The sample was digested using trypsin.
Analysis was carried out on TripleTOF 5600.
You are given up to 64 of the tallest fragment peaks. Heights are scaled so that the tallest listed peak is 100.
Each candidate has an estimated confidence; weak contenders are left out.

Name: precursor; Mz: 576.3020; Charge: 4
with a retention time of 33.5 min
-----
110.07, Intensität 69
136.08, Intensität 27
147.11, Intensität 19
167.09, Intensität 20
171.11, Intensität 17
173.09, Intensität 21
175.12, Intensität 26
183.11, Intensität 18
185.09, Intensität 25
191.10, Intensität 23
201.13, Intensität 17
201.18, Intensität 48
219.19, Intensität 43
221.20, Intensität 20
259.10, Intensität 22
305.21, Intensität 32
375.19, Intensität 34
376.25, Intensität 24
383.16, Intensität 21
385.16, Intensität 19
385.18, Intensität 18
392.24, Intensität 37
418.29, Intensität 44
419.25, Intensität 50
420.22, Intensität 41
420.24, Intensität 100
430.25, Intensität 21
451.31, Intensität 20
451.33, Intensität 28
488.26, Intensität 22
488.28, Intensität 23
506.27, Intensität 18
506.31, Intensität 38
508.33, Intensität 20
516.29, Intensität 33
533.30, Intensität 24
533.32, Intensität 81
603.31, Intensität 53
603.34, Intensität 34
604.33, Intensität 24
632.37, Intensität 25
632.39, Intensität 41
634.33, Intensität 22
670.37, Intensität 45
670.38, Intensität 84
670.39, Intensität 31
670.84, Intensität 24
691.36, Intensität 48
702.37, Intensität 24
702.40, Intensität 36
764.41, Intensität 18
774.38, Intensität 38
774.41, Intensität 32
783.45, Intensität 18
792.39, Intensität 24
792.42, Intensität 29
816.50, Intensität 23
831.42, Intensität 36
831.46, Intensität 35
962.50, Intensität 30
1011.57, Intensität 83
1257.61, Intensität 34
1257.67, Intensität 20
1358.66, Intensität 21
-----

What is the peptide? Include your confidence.
#1 [iTRAQ8plex]-DIHIIDMDTIEVSNLNR	99%

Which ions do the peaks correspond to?
110.07 [imm. H], 175.12 [y1], 392.24 [b4^2], 420.24 [b1], 516.29 [y4], 533.32 [b2], 670.38 [b3], 670.84 [b9-H2O^2], 702.40 [y6], 783.45 [b4], 831.42 [y7], 1011.57 [b6], 1257.67 [b8]